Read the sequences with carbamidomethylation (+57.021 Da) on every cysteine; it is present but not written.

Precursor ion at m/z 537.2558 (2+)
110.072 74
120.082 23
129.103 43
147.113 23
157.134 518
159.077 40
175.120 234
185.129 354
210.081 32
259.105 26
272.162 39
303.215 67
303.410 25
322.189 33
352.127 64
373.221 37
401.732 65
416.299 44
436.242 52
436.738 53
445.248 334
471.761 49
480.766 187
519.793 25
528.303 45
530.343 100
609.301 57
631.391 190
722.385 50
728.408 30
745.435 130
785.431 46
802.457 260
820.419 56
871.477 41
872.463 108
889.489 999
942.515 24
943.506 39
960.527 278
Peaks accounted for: 175.120 y1 +R; 322.189 y2 +F; 609.301 y5 +TGE; 722.385 y6 +L; 352.127 b3 +[Formyl]-GEH; 110.072 imm(H); 120.082 imm(F)
Sequences that fit:
* [Formyl]-GEHLTGEFR | very weak

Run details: Derived from Drosophila melanogaster. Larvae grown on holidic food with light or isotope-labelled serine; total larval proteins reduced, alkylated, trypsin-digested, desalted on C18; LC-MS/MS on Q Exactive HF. For digestion, trypsin was used. Fragmentation used: HCD.